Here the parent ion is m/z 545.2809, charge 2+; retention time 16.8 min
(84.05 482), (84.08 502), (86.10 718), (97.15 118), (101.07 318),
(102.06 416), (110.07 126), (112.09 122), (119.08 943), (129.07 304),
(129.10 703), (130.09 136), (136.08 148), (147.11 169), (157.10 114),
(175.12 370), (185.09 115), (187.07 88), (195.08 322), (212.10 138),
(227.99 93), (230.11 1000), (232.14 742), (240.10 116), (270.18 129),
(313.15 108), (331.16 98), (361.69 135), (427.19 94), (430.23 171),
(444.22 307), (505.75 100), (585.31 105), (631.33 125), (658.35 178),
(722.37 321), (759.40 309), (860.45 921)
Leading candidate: TQTTITPDGR, probability 0.99
PTMs: none
Elemental formula: C44H76N14O18
Theoretical neutral mass: 1088.5462 Da
Precursor error: +1.0 ppm
Intensity explained: 52%
Bonds covered: 6 of 9
Marked peaks:
84.05: imm. Q-17
86.10: imm. L/I
101.07: imm. Q
112.09: imm. R-17
175.12: y1
212.10: b2-18
230.11: b2
232.14: y2
313.15: b3-18
331.16: b3
427.19: y4-17
444.22: y4
658.35: y6
759.40: y7
860.45: y8

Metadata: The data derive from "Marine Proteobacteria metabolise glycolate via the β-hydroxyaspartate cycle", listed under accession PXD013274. Organism of origin: Paracoccus denitrificans PD1222. Sample conditions: strain: PD1222; material: cells; time: mid-exponential phase; extract: SDS lysate, tryptic peptides (SP3). The proteins underwent trypsin digestion. Spectra from Q Exactive.